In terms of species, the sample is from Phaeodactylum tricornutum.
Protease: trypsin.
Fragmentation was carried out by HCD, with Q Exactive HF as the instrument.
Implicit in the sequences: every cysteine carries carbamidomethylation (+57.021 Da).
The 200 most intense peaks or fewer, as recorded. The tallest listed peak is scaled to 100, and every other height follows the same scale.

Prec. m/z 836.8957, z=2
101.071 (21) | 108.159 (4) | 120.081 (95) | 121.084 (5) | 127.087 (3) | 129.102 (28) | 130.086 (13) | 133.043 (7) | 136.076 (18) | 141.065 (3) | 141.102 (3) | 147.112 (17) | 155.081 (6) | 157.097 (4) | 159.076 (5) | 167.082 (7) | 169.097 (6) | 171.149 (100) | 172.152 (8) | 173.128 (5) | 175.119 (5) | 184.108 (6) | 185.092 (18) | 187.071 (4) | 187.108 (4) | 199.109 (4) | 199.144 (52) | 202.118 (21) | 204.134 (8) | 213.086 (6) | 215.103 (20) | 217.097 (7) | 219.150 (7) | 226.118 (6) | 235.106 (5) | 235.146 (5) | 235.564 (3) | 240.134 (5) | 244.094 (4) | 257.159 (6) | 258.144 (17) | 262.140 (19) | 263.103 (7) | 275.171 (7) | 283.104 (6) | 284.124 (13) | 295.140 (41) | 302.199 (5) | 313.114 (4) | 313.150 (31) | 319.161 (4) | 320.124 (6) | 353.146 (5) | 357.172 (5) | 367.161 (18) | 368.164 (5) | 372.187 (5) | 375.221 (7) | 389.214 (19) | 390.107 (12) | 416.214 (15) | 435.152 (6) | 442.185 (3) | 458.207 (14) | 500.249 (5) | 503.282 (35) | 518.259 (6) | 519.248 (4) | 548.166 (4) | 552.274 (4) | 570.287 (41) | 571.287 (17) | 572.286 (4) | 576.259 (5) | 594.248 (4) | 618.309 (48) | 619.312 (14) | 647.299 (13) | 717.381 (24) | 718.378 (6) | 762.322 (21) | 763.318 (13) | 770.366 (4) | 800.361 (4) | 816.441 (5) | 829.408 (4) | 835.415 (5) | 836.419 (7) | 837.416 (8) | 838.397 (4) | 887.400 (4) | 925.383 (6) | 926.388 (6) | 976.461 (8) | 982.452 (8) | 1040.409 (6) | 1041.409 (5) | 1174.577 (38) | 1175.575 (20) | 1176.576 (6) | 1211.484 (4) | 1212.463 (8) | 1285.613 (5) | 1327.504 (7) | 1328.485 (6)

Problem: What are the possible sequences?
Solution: ADPSQPTCVVN(deam)GALDK (near certain, 99%)

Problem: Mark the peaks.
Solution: y1 147.112, y2 262.140, y3 375.221, y5 503.282, y6 618.309, y7 717.381, y8 816.441, y11 1174.577, b2 187.071, b3 284.124, y1-H2O 129.102, y1-NH3 130.086, y12-NH3 1285.613, b4-H2O 353.146, a2 159.076, internal N(deam)GA 244.094, internal PSQ-H2O 295.140, internal PSQ 313.150, internal PTCV 458.207, imm. Q 101.071, imm. C(cam) 133.043, y6 isotope 619.312, y7 isotope 718.378, y11 isotope 1175.575, y11 2nd isotope 1176.576

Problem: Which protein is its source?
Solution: DUF1995 domain-containing protein (PTTT1_LOCUS42469, A0A8J9TCQ9), residues 243 to 258.

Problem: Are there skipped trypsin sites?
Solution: None present.

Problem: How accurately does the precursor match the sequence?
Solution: Compared with the calculated m/z (836.8960), the error amounts to -0.3 ppm.